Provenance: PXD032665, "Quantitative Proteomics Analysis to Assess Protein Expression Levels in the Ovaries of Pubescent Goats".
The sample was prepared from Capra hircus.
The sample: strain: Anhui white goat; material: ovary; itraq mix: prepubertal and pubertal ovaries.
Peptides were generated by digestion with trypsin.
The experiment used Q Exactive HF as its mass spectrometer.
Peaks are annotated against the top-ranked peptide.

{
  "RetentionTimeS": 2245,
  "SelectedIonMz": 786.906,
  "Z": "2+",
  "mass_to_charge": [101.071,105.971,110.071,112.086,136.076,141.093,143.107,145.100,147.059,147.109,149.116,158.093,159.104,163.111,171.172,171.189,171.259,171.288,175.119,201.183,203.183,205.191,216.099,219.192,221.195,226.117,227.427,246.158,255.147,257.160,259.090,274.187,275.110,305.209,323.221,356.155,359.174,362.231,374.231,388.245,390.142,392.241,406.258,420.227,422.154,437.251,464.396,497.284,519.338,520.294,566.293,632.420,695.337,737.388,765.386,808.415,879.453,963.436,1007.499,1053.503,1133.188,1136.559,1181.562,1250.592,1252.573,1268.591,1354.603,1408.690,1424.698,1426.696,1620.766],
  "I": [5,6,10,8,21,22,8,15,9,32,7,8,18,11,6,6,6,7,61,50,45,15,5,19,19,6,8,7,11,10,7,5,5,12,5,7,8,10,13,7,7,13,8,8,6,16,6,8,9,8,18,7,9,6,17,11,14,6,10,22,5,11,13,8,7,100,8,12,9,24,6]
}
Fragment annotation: 175.119 y1 +R, 274.187 y2 +V, 437.251 y3 +Y, 566.293 y4 +E, 695.337 y5 +E, 808.415 y6 +L, 879.453 y7 +A, 1053.503 y8 +C(+71.04), 1181.562 y9 +Q, 392.241 b1 +(+304.21)-S, 765.386 b4 +QC(+71.04)A, 1136.559 b7 +LEE, 158.093 y1-NH3, 257.160 y2-NH3, 420.227 y3-NH3, 737.388 a4, 359.174 int C(+71.04)AL, 422.154 int EEY, 101.071 imm(Q), 112.086 imm(R-NH3), 136.076 imm(Y)
Ranked matches:
* (+304.21)-SQC(+71.04)ALEEYVR	0.90
Formula: C60[13C]7H109N18[15N]O22S; Matched intensity: 31%; Cleavages seen: 9 of 9; Residues whose order the peaks leave open: none